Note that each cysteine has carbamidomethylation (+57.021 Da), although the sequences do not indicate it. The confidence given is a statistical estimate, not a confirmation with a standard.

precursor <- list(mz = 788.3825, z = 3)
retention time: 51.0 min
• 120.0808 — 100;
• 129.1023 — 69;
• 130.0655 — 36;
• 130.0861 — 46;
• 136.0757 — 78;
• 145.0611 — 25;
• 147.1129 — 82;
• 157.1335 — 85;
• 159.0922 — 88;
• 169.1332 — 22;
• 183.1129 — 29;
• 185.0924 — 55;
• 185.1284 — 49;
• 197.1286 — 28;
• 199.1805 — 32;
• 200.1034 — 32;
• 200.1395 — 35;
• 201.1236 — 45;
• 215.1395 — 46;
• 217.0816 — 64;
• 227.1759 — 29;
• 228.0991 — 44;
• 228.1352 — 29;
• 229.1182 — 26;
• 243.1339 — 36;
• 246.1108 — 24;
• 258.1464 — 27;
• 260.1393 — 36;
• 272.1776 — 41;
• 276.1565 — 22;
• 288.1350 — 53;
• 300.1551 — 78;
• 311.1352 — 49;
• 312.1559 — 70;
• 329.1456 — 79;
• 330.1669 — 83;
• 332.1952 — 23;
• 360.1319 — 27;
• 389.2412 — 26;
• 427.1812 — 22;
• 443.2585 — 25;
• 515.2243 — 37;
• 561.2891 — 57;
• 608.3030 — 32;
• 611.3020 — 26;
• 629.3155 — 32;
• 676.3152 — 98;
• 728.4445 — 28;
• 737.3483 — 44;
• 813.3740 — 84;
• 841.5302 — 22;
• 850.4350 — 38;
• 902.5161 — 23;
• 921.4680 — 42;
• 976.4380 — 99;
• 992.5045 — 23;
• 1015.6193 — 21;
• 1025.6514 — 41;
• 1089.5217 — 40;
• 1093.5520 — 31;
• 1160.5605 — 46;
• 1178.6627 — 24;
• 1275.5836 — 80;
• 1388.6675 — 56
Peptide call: SGTTWLSEILDAIYHDGDLEK, 0.99
Modifications: none
Formula: C105H159N25O37
Intensity explained: 67%
Backbone bonds with an ion: 13 of 20
Species: Gallus gallus
Neutral mass: 2362.126 Da
Order not fixed by the main ion series: S1-G2, T4-I9, G17-D18
Peak identities: 129.1023 is y_1-H2O | 130.0861 is y_1-NH3 | 136.0757 is imm Y | 145.0611 is b_2 | 147.1129 is y_1 | 157.1335 is int(AI-CO) | 159.0922 is imm W | 183.1129 is int(LS-H2O) | 185.1284 is int(AI) | 199.1805 is int(IL-CO) | 201.1236 is int(LS) | 215.1395 is int(EI-CO) | 217.0816 is int(SE) | 227.1759 is int(IL) | 228.0991 is b_3-H2O | 229.1182 is int(LD) | 243.1339 is int(EI) | 246.1108 is b_3 | 258.1464 is y_2-H2O | 260.1393 is int(TW-CO) | 276.1565 is y_2 | 288.1350 is int(TW) | 300.1551 is int(LDA) | 312.1559 is int(LSE-H2O) | 329.1456 is b_4-H2O | 330.1669 is int(LSE) | 389.2412 is y_3 | 515.2243 is b_5-H2O | 561.2891 is y_5 | 676.3152 is y_6 | 813.3740 is y_7 | 976.4380 is y_8 | 1089.5217 is y_9 | 1160.5605 is y_10 | 1275.5836 is y_11 | 1388.6675 is y_12

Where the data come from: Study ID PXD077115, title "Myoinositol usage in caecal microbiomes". Species sampled: Gallus gallus. The sample: material: enrichment culture cell pellet from caecal digesta; treatment: 13C-labelled myo-inositol, 1 mM; dose: 1 mM; time: 8 hour incubation; medium: anaerobic minimal medium, 39 °C. Protease: trypsin. Data were collected with HCD fragmentation on Q Exactive HF.